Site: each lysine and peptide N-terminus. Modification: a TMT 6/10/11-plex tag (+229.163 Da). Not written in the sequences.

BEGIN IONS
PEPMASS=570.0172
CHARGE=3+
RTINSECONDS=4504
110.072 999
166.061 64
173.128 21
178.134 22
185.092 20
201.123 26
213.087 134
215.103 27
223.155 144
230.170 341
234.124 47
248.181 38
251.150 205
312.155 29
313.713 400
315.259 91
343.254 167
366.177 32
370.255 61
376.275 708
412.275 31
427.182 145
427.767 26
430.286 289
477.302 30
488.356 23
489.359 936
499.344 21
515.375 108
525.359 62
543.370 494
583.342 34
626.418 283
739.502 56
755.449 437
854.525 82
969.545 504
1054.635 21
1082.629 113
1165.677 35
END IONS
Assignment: ISLPDVDLHLK - 0.99
Formula: C73[13C]8H136N16[15N]2O21 | Calculated monoisotopic mass: 1707.0337 Da | Precursor error: -2.3 ppm | Bond coverage: 9 of 10 | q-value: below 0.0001 | Species: Equus caballus | Neutral mass: 1707.030 Da
Fragment assignments: 376.28 y1+ +K; 489.36 y2+ +L; 626.42 y3+ +H; 313.71 y3++; 739.50 y4+ +L; 370.26 y4++; 427.77 y5++ +D; 477.30 y6++ +V; 1165.68 y8+ +PD; 583.34 y8++; 343.25 b1+ +I; 430.29 b2+ +S; 543.37 b3+ +L; 755.45 b5+ +PD; 854.53 b6+ +V; 969.55 b7+ +D; 1082.63 b8+ +L; 412.28 b2-H2O+; 525.36 b3-H2O+; 315.26 a1+; 515.38 a3+; 1054.64 a8+; 173.13 internal-SL-CO; 185.09 internal-PD-CO; 201.12 internal-SL; 213.09 internal-PD; 215.10 internal-DV; 223.16 internal-LH-CO; 251.15 internal-LH; 312.16 internal-PDV; 366.18 internal-DLH; 427.18 internal-PDVD; 110.07 immonium H; 230.17 whole tag

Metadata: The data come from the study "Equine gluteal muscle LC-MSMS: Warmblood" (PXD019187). Organism: Equus caballus. The sample: strain: Warmblood; material: gluteus medius muscle; mixed groups: myofibrillar myopathy and control horses in one TMT10 set; extract: RIPA buffer protein extract, tryptic peptides. The digestion used trypsin. The mass spectrometer used for acquisition was Q Exactive HF.